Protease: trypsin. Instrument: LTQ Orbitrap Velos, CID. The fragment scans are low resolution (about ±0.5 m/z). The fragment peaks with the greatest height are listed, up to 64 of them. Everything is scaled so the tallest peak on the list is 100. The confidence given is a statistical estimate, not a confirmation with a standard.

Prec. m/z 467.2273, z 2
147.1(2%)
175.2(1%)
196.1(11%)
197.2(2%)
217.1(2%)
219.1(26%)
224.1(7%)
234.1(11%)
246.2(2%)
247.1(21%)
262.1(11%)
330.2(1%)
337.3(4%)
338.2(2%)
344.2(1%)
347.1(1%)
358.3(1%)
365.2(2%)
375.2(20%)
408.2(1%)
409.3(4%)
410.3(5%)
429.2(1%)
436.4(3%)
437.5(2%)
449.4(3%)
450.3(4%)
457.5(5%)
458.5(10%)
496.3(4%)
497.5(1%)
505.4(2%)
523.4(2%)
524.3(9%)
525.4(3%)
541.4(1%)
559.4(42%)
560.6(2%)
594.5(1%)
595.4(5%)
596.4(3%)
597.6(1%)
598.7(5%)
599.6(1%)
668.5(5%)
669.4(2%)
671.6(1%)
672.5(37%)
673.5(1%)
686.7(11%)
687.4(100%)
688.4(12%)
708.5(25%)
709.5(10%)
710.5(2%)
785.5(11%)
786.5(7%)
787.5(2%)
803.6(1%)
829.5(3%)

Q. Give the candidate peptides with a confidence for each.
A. FVYDAYR (confidence 99%)

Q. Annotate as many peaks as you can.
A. a2 (219.1), b2 (247.1), y2 (338.2), y3 (409.3), b3 (410.3), prec-18^2+ (458.5), y4 (524.3), y5 (687.4), y5 isotope (688.4)

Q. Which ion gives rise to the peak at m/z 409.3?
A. m/z 409.3, ion y3, the last 3 residues (AYR), charge 1+.

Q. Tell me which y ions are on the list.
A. y2, y3, y4 and y5.